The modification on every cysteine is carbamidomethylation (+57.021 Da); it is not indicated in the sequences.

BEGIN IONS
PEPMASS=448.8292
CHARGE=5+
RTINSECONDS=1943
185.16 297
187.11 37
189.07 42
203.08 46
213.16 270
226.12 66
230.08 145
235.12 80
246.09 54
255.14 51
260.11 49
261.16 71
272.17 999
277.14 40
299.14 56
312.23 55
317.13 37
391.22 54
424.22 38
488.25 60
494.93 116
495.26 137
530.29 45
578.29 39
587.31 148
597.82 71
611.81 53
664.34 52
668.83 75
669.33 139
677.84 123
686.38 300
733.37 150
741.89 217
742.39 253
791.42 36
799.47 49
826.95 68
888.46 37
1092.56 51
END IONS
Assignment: GAVDGGMAVPHRPNRFPGYNK - good, 90%
PTMs: none | Molecular formula: C98H150N32O27S | Intensity explained: 25% | Bonds covered: 7 of 20 | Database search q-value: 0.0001 | From protein: Putative 60S ribosomal protein L5 (LMXM_34_1880, E9B665) | Location: 171-191 | Protein's organism: Leishmania mexicana
Peaks accounted for: 261.16 (y2), 424.22 (y3), 578.29 (y5), 1092.56 (y9), 741.89 (y12^2), 494.93 (y12^3), 791.42 (y13^2), 826.95 (y14^2), 733.37 (y12-NH3^2), 495.26 (y12^3+i), 742.39 (y12^2+i)
Probably mixed in: VLVVTDPR, charge 2, m/z 449.77; its peaks: 213.16 (b2), 272.17 (y2), 312.23 (b3), 488.25 (y4), 587.31 (y5), 686.38 (y6), 799.47 (y7)

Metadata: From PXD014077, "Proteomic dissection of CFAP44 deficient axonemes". The biological source of the sample is Leishmania mexicana MHOM/GT/2001/U1103. Conditions of this sample: strain: MHOM/GT/2001/U1103 Cas9 T7; material: flagellar skeletons (axonemes) of promastigotes; genotype: parental (Cas9 T7); extract: detergent- and salt-insoluble flagellar skeleton fraction. Cleavage enzyme: trypsin. Measured on Q Exactive (HCD).